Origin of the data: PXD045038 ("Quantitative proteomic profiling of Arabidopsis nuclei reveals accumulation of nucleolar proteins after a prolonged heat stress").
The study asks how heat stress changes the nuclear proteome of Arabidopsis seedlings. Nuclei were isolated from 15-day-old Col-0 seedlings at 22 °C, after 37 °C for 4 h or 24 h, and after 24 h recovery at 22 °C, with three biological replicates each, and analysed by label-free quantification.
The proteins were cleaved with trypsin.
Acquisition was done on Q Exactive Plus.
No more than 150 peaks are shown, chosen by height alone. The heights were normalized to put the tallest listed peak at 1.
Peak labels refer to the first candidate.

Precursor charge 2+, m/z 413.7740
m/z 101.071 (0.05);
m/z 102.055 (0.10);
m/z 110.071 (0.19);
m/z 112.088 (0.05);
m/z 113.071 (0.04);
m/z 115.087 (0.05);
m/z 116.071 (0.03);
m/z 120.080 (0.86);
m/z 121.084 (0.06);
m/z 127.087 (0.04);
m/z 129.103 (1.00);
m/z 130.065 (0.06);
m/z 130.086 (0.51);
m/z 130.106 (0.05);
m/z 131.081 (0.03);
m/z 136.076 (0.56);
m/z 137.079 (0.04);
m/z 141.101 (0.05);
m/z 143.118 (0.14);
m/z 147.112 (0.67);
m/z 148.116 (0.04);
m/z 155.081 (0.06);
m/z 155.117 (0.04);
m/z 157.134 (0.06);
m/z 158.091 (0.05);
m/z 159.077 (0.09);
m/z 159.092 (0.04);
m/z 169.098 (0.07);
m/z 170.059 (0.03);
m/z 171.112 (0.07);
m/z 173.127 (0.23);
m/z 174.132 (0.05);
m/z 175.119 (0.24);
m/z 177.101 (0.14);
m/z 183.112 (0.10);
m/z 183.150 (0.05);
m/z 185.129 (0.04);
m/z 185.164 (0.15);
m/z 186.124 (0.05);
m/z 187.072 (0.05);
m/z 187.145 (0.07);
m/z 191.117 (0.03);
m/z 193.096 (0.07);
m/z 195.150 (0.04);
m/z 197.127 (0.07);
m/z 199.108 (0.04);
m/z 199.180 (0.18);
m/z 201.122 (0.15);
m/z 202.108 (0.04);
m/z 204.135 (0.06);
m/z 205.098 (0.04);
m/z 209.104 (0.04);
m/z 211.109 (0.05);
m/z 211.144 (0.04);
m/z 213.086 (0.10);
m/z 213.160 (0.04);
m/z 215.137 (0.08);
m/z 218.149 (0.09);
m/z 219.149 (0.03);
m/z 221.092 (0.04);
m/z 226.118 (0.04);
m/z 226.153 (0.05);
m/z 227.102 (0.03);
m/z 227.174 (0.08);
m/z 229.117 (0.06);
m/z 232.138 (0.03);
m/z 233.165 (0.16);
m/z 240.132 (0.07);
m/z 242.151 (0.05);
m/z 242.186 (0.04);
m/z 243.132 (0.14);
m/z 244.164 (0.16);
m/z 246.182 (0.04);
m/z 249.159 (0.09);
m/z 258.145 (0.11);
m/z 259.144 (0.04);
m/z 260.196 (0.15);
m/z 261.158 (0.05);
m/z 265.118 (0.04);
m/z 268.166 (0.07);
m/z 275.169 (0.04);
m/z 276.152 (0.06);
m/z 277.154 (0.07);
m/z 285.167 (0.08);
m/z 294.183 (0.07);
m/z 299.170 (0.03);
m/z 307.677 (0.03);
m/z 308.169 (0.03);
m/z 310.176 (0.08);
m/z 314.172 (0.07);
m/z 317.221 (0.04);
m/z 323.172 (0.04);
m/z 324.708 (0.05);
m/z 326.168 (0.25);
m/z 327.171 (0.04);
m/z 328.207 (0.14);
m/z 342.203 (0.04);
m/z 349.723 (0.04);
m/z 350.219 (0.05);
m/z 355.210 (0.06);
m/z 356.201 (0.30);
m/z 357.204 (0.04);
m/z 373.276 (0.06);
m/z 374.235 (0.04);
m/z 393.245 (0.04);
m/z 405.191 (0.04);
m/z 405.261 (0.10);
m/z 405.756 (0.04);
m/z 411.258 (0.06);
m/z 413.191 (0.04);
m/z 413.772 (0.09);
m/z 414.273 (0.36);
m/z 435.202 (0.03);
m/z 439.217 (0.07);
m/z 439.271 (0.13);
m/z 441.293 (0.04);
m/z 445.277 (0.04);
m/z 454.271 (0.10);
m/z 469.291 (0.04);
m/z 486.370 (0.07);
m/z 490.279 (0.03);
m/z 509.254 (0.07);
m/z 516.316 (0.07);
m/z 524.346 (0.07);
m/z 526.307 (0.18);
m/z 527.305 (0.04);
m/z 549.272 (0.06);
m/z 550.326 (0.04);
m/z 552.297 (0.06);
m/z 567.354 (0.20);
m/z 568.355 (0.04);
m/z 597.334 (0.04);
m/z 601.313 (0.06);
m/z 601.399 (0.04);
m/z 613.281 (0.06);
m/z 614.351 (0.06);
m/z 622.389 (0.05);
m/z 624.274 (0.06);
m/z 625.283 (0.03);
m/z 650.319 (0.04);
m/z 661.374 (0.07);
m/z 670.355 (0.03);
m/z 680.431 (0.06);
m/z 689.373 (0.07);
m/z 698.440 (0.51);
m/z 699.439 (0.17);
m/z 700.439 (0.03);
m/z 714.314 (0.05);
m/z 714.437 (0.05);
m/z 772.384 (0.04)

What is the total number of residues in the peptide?
It contains 7 residues.

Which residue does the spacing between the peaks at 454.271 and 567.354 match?
That is a gap of 113.083, so it matches leucine or isoleucine (L/I) (residue mass 113.084).

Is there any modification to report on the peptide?
Negative.

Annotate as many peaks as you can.
y1+ +K at 147.11, y2+ +L at 260.20, y3+ +L at 373.28, y4+ +L at 486.37, y5+ +D at 601.40, y6+ +P at 698.44, y6++ at 349.72, b2+ +KP at 226.15, b4+ +DL at 454.27, b5+ +L at 567.35, b6+ +L at 680.43, y1-H2O+ at 129.10, y1-NH3+ at 130.09, y2-H2O+ at 242.19, b3-H2O+ at 323.17, b5-NH3+ at 550.33, b5-H2O++ at 275.17, prec-NH3++ at 405.26, prec++ at 413.77, int(PDL) at 326.17, int(DLL) at 342.20, y1-H2O+ iso1 at 130.11, y1+ iso1 at 148.12, int(PDL) iso1 at 327.17, b5+ iso1 at 568.36, y6+ iso1 at 699.44, y6+ iso2 at 700.44

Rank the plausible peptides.
KPDLLLK
How sure: confident, 99%
Next best: nothing close